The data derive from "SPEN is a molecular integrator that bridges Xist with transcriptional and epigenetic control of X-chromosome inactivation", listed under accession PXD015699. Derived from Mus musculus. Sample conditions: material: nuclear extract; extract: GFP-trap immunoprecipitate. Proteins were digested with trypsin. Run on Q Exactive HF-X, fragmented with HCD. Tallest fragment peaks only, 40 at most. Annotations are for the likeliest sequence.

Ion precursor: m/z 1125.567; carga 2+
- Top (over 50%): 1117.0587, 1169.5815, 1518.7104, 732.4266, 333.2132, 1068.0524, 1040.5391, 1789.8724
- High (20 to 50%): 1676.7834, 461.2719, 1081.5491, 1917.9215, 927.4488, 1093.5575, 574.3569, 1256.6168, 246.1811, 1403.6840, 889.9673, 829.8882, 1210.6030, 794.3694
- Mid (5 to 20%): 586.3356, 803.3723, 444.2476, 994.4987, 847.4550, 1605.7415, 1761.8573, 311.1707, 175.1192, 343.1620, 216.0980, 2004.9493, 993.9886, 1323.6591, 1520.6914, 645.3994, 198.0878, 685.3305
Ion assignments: 246.18 y2, 333.21 y3, 461.27 y4, 574.36 y5, 645.40 y6, 732.43 y7, 847.46 y8, 1081.55 y10, 1210.60 y11, 889.97 y16++, 1068.05 y19++, 343.16 b3, 685.33 b6, 927.45 b8, 1040.54 b9, 1169.58 b10, 1256.62 b11, 1403.68 b12, 1518.71 b13, 1605.74 b14, 803.37 b14++, 1676.78 b15, 1789.87 b16, 1917.92 b17, 2004.95 b18, 444.25 y4-NH3, 794.37 b14-H2O++, 829.89 b15-H2O++, 993.99 b18-H2O++, 1761.86 a16, 1117.06 parent-NH3++, 198.09 int. QS-H2O, 216.10 int. QS, 994.50 b18-H2O++ isotope
Best match: DVQEGRELLESFDSALQSVK
Reliability: near certain
Modified residues: none; Elemental formula: C96H156N26O36; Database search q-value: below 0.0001; Taxon: Mus musculus; Precursor neutral mass: 2249.119 Da